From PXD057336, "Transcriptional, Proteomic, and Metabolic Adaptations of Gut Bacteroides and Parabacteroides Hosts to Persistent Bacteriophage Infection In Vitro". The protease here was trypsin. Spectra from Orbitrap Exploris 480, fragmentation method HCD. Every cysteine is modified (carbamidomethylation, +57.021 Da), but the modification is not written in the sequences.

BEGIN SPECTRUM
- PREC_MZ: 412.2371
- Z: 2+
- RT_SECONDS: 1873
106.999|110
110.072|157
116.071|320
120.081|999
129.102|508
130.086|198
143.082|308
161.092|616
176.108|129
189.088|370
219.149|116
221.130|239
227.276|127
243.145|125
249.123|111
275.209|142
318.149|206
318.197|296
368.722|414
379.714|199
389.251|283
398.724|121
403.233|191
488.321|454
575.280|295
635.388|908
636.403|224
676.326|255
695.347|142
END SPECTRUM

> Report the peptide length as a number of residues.
The peptide has 7 residues.

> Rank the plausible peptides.
1. STFVNKK (0.99)

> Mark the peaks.
120.081	immonium F
635.388	y5
161.092	a2
129.102	y1-H2O
488.321	y4
368.722	y6^2
189.088	b2
318.197	y5^2
389.251	y3
221.130	internal TF-CO
318.149	b3-H2O
130.086	y1-NH3
403.233	precursor-H2O^2
275.209	y2
243.145	internal NK
249.123	internal TF

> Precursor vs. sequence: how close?
The calculated m/z comes out at 412.2373, for an error of -0.4 ppm.

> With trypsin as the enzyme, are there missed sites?
1, C-terminal to K6.